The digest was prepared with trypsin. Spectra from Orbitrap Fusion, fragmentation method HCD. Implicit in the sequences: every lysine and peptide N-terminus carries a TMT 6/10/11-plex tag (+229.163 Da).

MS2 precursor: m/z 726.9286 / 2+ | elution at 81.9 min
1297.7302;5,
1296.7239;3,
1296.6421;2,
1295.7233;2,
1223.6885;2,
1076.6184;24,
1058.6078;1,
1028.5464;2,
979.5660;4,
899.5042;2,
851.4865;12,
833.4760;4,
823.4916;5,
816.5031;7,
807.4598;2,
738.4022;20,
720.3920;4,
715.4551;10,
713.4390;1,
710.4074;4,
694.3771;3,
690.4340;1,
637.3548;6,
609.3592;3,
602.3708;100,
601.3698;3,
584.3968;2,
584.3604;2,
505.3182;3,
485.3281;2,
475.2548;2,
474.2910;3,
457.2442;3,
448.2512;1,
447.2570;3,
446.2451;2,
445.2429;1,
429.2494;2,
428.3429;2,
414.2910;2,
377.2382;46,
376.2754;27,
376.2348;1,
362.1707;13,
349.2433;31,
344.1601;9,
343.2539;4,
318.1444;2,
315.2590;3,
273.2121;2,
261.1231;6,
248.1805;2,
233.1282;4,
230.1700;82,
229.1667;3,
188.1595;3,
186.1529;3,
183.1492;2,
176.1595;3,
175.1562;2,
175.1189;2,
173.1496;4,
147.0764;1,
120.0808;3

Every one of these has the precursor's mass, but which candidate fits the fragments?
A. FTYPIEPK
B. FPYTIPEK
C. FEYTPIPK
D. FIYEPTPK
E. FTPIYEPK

B = FPYTIPEK. b and y ions with a match: 7 for A, 12 for B, 4 for C, 3 for D and 5 for E.

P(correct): 99%
Labelled peaks: 376.2754 is y1, 505.3182 is y2, 602.3708 is y3, 715.4551 is y4, 816.5031 is y5, 979.5660 is y6, 1076.6184 is y7, 377.2382 is b1, 474.2910 is b2, 637.3548 is b3, 738.4022 is b4, 851.4865 is b5, 584.3604 is y3-H2O, 1058.6078 is y7-H2O, 720.3920 is b4-H2O, 833.4760 is b5-H2O, 349.2433 is a1, 609.3592 is a3, 710.4074 is a4, 823.4916 is a5, 233.1282 is internal PY-CO, 261.1231 is internal PY, 344.1601 is internal PYT-H2O, 362.1707 is internal PYT, 475.2548 is internal PYTI, 120.0808 is immonium F, 230.1700 is intact tag